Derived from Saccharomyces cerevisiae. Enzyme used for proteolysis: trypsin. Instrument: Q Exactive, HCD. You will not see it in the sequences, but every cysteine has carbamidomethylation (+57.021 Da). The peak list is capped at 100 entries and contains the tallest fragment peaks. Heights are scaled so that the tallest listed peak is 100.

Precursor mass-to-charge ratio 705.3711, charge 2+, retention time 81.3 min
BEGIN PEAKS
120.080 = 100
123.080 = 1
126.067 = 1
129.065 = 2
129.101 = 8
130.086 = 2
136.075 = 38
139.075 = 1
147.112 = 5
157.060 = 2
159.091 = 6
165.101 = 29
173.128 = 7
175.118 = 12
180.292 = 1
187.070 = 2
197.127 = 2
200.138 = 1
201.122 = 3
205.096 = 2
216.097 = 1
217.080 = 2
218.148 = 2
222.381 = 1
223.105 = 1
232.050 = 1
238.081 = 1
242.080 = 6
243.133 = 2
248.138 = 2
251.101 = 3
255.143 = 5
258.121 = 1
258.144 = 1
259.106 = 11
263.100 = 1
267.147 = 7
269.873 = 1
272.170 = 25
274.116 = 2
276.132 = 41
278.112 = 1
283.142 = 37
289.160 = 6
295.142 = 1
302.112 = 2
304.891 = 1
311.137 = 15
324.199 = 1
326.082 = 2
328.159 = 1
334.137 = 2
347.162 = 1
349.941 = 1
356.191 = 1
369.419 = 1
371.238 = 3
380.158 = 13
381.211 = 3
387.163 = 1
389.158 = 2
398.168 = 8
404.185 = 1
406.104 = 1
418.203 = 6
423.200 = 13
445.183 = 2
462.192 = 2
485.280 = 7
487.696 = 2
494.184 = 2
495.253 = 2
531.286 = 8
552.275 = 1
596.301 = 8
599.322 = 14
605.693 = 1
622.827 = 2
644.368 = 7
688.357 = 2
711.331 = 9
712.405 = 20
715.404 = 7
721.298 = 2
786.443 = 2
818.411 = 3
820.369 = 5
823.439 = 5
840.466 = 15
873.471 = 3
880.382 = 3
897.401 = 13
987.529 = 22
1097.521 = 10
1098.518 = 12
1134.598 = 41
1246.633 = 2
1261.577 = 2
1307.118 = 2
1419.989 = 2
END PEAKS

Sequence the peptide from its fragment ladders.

Precursor m/z 705.3711, charge 2+, neutral mass 1408.728 Da.

Reading from the C-terminal end, the y series starts at water plus a proton (19.018):
y1 175.118: +156.100 = R
y2 272.170: +97.052 = P
y3 371.238: +99.068 = V
y4 485.280: +114.042 = N
y5 599.322: +114.042 = N
y6 712.405: +113.083 = L/I
y7 840.466: +128.061 = Q
y8 987.529: +147.063 = F
y9 1134.598: +147.069 = F
Between the last y ion and the whole peptide (MH+): 275.14 = a gap that could be F + Q, or K + M(+15.99)

The b series goes from the N-terminus, and its starting value is a proton (1.007):
b2 276.132: +275.125 = a gap that could be F + Q, or K + M(+15.99)
b3 423.200: +147.068 = F

Together the steps give <gap 275.125>FFQLNNVPR, with each open stretch written as its mass. Leu and Ile weigh the same, so both are written L.

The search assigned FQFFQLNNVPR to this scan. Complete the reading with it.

Gap 275.125 -> FQ (275.127)
The peptide's calculated mass is 1408.725 Da.

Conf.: confident, 99%
Fragment ions: 120.080 imm. F, 276.132 b2, 1134.598 y9, 272.170 y2, 987.529 y8, 712.405 y6, 840.466 y7, 599.322 y5, 423.200 b3, 175.118 y1, 259.106 b2-NH3, 267.147 internal FF-CO, 485.280 y4, 255.143 y2-NH3, 823.439 y7-NH3, 371.238 y3, 248.138 a2, 197.127 internal VP, 295.142 internal FF, 328.159 internal NNV, 356.191 internal QLN, 258.121 b2-H2O